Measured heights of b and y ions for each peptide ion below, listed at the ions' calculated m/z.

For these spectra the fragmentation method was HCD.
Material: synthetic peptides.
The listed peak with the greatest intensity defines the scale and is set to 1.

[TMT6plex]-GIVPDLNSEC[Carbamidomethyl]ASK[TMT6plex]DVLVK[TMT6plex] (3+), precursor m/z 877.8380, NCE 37
[400.28,1.00] (b2)
[499.34,1.00] (b3)
[376.28,0.59] (y1)
[1067.08,0.36] (y15(2+))
[711.42,0.35] (b5)
[287.19,0.29] (b1)
[475.34,0.24] (y2)
[687.50,0.24] (y4)
[588.43,0.19] (y3)
[973.01,0.18] (b14(2+))
[961.05,0.15] (y13(2+))
[739.44,0.12] (y9(2+))
[802.52,0.10] (y5)
[623.91,0.09] (y7(2+))
[847.48,0.08] (y11(2+))
[1116.62,0.08] (y16(2+))
[659.43,0.07] (y8(2+))
[824.51,0.06] (b6)
[904.50,0.06] (y12(2+))
[1022.54,0.06] (b15(2+))
[1079.08,0.06] (b16(2+))
[580.39,0.05] (y6(2+))
[938.55,0.04] (b7)
[1128.62,0.04] (b17(2+))
[1154.63,0.04] (b9)
[803.97,0.03] (y10(2+))
[915.50,0.03] (b13(2+))
[1246.81,0.03] (y7)
[1018.56,0.02] (y14(2+))
[1159.78,0.02] (y6)
[1317.85,0.02] (y8)
[1025.58,0.01] (b8)
[1173.16,0.01] (y17(2+))

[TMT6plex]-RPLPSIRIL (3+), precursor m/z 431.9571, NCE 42
[698.46,1.00] (y6)
[390.75,0.98] (b5(2+))
[601.40,0.58] (y5)
[193.64,0.30] (b1(2+))
[908.59,0.25] (y8)
[447.29,0.22] (b6(2+))
[298.71,0.18] (b3(2+))
[514.37,0.15] (y4)
[132.10,0.12] (y1)
[386.27,0.12] (b1)
[401.29,0.12] (y3)
[780.49,0.12] (b5)
[347.23,0.10] (b4(2+))
[242.17,0.08] (b2(2+))
[349.73,0.08] (y6(2+))
[245.19,0.05] (y2)
[483.32,0.05] (b2)
[525.34,0.05] (b7(2+))
[596.41,0.05] (b3)
[811.54,0.05] (y7)
[893.58,0.05] (b6)

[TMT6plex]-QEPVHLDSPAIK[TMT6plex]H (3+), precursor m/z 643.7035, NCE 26
[156.08,1.00] (y1)
[410.73,1.00] (b5(2+))
[524.78,1.00] (b7(2+))

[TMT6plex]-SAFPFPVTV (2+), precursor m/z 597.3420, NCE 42
[535.31,1.00] (b3)
[779.43,0.49] (b5)
[388.24,0.29] (b2)
[219.13,0.18] (y2)
[632.36,0.11] (b4)
[317.20,0.09] (b1)
[118.09,0.04] (y1)
[415.26,0.02] (y4)
[318.20,0.01] (y3)
[975.55,0.01] (b7)

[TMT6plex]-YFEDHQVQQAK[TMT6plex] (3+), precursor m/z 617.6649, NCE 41
[784.37,1.00] (b4)
[447.31,0.30] (y2)
[376.28,0.25] (y1)
[461.22,0.23] (b5(2+))
[525.25,0.23] (b6(2+))
[575.37,0.18] (y3)
[669.34,0.16] (b3)
[703.43,0.16] (y4)
[921.43,0.16] (b5)
[393.23,0.13] (b1)
[540.30,0.10] (b2)
[802.50,0.10] (y5)
[574.78,0.03] (b7(2+))
[1049.49,0.02] (b6)
[930.56,0.01] (y6)

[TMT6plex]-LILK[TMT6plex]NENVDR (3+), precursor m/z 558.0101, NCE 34
[175.12,1.00] (y1)
[749.46,0.86] (b9(2+))
[585.39,0.31] (b6(2+))
[642.41,0.27] (b7(2+))
[665.39,0.22] (y9(2+))
[343.25,0.18] (b1)
[463.84,0.17] (b4(2+))
[503.26,0.12] (y4)
[520.87,0.12] (b5(2+))
[608.85,0.12] (y8(2+))
[456.34,0.11] (b2)
[691.94,0.09] (b8(2+))
[569.42,0.05] (b3)
[746.34,0.03] (y6)
[290.15,0.02] (y2)
[632.30,0.02] (y5)
[389.21,0.01] (y3)

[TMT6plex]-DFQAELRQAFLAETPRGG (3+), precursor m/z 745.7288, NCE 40
[820.40,1.00] (b5)
[708.39,0.77] (y13(2+))
[874.96,0.72] (b13(2+))
[945.99,0.61] (y17(2+))
[687.34,0.58] (y7)
[345.20,0.54] (b1)
[487.26,0.51] (y5)
[774.92,0.51] (b11(2+))
[718.38,0.50] (b10(2+))
[810.44,0.49] (b12(2+))
[1018.53,0.49] (y10)
[691.36,0.48] (b4)
[1146.59,0.42] (y11)
[620.32,0.41] (b3)
[545.30,0.34] (b7(2+))
[644.85,0.33] (b9(2+))
[800.43,0.33] (y8)
[386.21,0.29] (y4)
[947.49,0.28] (y9)

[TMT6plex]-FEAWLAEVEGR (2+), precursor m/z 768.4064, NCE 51
[506.28,1.00] (b2)
[577.32,0.85] (b3)
[232.14,0.69] (y2)
[175.12,0.45] (y1)
[377.24,0.42] (b1)
[763.40,0.37] (b4)
[460.25,0.15] (y4)
[876.48,0.10] (b5)
[361.18,0.09] (y3)
[660.33,0.04] (y6)
[589.29,0.03] (y5)
[947.52,0.03] (b6)
[773.42,0.02] (y7)
[1030.53,0.02] (y9)
[580.29,0.01] (y10(2+))
[959.49,0.01] (y8)

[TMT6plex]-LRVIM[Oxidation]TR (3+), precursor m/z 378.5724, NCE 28
[175.12,1.00] (y1)
[250.18,0.29] (b2(2+))
[423.20,0.19] (y3)
[429.78,0.10] (b5(2+))
[480.30,0.10] (b6(2+))
[276.17,0.09] (y2)
[536.29,0.09] (y4)
[356.26,0.07] (b4(2+))
[396.23,0.05] (y6(2+))
[268.65,0.04] (y4(2+))
[299.72,0.03] (b3(2+))
[635.35,0.03] (y5)

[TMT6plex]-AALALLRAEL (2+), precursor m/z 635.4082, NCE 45
[556.37,1.00] (b4)
[669.45,0.48] (b5)
[485.33,0.43] (b3)
[372.24,0.35] (b2)
[301.21,0.30] (b1)
[782.53,0.11] (b6)
[785.49,0.10] (y7)
[469.82,0.08] (b7(2+))
[969.61,0.06] (y9)
[488.28,0.05] (y4)
[601.37,0.05] (y5)
[898.57,0.05] (y8)
[132.10,0.04] (y1)

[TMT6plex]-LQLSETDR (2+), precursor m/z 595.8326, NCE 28
[175.12,1.00] (y1)
[1016.55,0.70] (b7)
[800.47,0.30] (b5)
[848.41,0.30] (y7)
[343.25,0.28] (b1)
[391.19,0.28] (y3)
[471.31,0.16] (b2)
[584.40,0.13] (b3)
[671.43,0.09] (b4)
[720.35,0.09] (y6)
[901.52,0.09] (b6)
[607.27,0.08] (y5)

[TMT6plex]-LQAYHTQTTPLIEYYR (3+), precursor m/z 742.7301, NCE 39
[705.41,1.00] (b4)
[542.35,0.77] (b3)
[953.51,0.73] (y7)
[743.37,0.49] (y5)
[175.12,0.35] (y1)
[421.74,0.33] (b5(2+))
[471.31,0.28] (b2)
[1155.60,0.27] (y9)
[472.26,0.25] (b6(2+))
[501.25,0.19] (y3)
[842.47,0.18] (b5)
[1054.56,0.14] (y8)
[1384.71,0.14] (y11)
[536.29,0.13] (b7(2+))
[630.29,0.13] (y4)
[343.25,0.12] (b1)
[1283.66,0.12] (y10)
[856.46,0.11] (y6)
[578.31,0.08] (y9(2+))
[338.18,0.06] (y2)
[527.78,0.06] (y8(2+))